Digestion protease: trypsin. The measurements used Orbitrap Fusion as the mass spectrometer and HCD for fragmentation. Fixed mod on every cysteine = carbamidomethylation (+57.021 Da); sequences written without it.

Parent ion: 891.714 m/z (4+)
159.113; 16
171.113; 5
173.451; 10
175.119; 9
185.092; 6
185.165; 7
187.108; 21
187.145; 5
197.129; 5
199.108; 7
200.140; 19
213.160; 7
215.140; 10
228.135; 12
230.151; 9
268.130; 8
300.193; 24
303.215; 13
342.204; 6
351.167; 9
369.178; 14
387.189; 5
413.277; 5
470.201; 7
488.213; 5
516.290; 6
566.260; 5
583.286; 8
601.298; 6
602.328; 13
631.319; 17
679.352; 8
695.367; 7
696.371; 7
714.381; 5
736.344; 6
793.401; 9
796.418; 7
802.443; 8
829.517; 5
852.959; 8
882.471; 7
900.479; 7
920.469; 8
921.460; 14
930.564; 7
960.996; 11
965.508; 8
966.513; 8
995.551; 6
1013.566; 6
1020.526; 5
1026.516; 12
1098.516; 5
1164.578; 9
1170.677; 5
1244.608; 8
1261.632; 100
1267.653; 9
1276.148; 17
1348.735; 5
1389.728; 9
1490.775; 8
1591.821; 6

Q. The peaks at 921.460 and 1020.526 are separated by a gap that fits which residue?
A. The peaks are 99.066 apart, matching valine (V) with residue mass 99.068.

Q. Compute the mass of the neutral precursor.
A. 3562.827 Da = 4 × (m/z − 1.00728).

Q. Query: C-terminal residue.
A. Arginine, i.e. R.

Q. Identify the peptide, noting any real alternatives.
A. SVIITGNNTIPTSTIMSELTTKPGSVQNYNNLR
Confidence: firm

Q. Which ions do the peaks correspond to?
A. 1261.632: y11 | 300.193: b3 | 187.108: b2 | 200.140: int. VQ-CO | 631.319: y11^2 | 1276.148: y23^2 | 159.113: a2 | 921.460: y7 | 228.135: int. VQ | 1026.516: y18^2 | 960.996: y17^2 | 215.140: int. IT | 1389.728: y12 | 230.151: int. TK | 1164.578: y10 | 793.401: y6 | 175.119: y1 | 583.286: int. PGSVQN | 1244.608: y11-NH3 | 1490.775: y13 | 679.352: y5 | 852.959: y15^2 | 900.479: b9 | 796.418: y14^2 | 199.108: int. PT | 213.160: int. VI | 695.367: y12^2 | 882.471: b9-H2O | 185.165: int. VI-CO | 1591.821: y14 | 1013.566: b10 | 516.290: y4 | 995.551: b10-H2O | 171.113: int. PT-CO | 413.277: b4 | 187.145: int. IT-CO | 1020.526: y8 | 387.189: int. PTST | 197.129: int. IT-H2O